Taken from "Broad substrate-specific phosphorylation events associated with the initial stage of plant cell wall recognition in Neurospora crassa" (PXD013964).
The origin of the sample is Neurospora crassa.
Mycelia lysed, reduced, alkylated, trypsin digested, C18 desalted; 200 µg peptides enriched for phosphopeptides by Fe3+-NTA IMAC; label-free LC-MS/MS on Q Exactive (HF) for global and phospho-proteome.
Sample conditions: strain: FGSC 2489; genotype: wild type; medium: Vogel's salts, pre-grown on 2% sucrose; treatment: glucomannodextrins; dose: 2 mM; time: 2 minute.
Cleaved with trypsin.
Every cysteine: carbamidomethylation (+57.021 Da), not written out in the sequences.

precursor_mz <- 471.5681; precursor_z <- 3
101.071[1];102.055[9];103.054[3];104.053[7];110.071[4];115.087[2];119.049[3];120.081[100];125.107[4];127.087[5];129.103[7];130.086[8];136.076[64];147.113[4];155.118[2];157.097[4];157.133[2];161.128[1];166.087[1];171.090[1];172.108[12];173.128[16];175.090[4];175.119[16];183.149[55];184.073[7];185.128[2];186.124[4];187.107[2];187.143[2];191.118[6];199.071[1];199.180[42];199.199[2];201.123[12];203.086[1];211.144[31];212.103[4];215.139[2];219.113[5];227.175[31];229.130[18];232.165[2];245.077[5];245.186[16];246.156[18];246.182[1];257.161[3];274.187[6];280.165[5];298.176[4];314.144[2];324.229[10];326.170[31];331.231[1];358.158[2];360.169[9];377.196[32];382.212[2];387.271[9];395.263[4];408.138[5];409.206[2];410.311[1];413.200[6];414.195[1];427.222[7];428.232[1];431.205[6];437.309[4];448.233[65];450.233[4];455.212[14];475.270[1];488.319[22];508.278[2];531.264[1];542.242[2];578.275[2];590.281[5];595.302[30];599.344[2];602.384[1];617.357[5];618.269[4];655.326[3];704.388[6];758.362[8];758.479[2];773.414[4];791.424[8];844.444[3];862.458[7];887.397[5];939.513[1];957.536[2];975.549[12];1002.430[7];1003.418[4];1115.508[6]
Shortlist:
- LSPLDEYFAMGR[+14.0157] | favoured
Measured neutral mass: 1411.682 Da
Marked peaks: imm F at 120.081, y4 at 448.233, imm Y at 136.076, PL-CO internal at 183.149, y3 at 377.196, PL internal at 211.144, PLD internal at 326.170, y5 at 595.302, y2 at 246.156, y2-NH3 at 229.130, a2 at 173.128, PLDE internal at 455.212, b2 at 201.123, y1-NH3 at 172.108, y3-NH3 at 360.169, imm E at 102.055, y6 at 758.362, imm M at 104.053, y8 at 1002.430, SPLD internal at 413.200, FA-CO internal at 191.118, y4-NH3 at 431.205, y9 at 1115.508, DE internal at 245.077, y7 at 887.397, FA internal at 219.113, b3-H2O at 280.165, DEY internal at 408.138, b3 at 298.176, AM-CO internal at 175.090, b6 at 655.326, y5-NH3 at 578.275, LDE internal at 358.158, b5-H2O at 508.278, AM internal at 203.086